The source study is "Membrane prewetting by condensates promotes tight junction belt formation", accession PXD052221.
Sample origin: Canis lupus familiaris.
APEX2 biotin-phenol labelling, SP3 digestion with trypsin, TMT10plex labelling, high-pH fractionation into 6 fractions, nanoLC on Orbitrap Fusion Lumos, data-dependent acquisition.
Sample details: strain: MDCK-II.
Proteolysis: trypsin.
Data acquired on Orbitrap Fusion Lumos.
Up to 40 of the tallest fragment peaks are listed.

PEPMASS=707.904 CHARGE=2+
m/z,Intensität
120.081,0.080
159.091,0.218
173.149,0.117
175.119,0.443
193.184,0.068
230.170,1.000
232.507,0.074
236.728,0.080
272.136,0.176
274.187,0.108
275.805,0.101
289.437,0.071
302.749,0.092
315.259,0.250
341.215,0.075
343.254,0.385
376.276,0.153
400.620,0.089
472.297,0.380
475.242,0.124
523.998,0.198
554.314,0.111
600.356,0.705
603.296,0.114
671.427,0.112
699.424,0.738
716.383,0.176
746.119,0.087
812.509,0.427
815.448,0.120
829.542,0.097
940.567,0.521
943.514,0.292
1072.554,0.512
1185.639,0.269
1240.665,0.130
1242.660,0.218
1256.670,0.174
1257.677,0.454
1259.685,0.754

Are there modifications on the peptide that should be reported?
Yes. Modification entry: a TMT 6/10/11-plex tag on the N-terminus.

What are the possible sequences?
(+229.16)-LEQVLQWNR
Conf.: very high
Alternatives: none

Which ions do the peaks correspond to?
159.091 -> immonium W, 175.119 -> y1, 230.170 -> intact tag, 272.136 -> y2-NH3, 315.259 -> a1, 343.254 -> b1, 472.297 -> b2, 475.242 -> y3, 600.356 -> b3, 603.296 -> y4, 671.427 -> a4, 699.424 -> b4, 716.383 -> y5, 812.509 -> b5, 815.448 -> y6, 940.567 -> b6, 943.514 -> y7, 1072.554 -> y8

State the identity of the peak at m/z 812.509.
m/z 812.509 is identified as b5, representing the first 5 residues (LEQVL), charge 1+.

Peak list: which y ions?
y1, y3, y4, y5, y6, y7 and y8.

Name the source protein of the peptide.
Extended synaptotagmin-1 (A0A8C0NRB9), residues 560 to 568; number of other genes with the same peptide: 2.